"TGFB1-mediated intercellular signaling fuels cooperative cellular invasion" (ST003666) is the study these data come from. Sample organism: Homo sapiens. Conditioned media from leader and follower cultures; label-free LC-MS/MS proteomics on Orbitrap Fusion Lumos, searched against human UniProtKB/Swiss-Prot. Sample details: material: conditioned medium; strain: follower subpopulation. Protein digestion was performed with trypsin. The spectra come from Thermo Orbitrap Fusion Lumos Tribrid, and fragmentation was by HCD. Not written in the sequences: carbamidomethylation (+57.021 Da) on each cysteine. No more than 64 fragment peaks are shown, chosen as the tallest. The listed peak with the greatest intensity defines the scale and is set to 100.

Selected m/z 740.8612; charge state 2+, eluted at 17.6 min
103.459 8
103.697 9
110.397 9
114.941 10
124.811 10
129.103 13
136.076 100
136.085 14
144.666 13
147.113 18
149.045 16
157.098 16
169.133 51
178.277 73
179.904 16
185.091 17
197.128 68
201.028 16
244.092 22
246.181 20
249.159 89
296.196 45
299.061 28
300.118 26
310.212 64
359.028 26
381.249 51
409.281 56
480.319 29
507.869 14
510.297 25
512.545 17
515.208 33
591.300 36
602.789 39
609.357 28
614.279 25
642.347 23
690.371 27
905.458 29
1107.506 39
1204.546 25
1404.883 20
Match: LYPSDSQVSEEVK (99%)
Precursor error: -1.0 ppm; Explained intensity: 38%; Bonds covered: 7 of 12; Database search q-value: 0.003; Measured neutral mass: 1479.708 Da; Termini: one end was not made by the enzyme; Residues the ladder does not order: L1-Y2, S4-D5, S6-Q7, S9-E11
Annotation: 129.103 y1-18 | 136.076 immonium Y | 147.113 y1 | 246.181 y2 | 249.159 a2 | 300.118 internal PSD | 515.208 internal PSDSQ | 591.300 y5 | 602.789 y11^2 | 614.279 internal PSDSQV | 690.371 y6 | 905.458 y8 | 1107.506 y10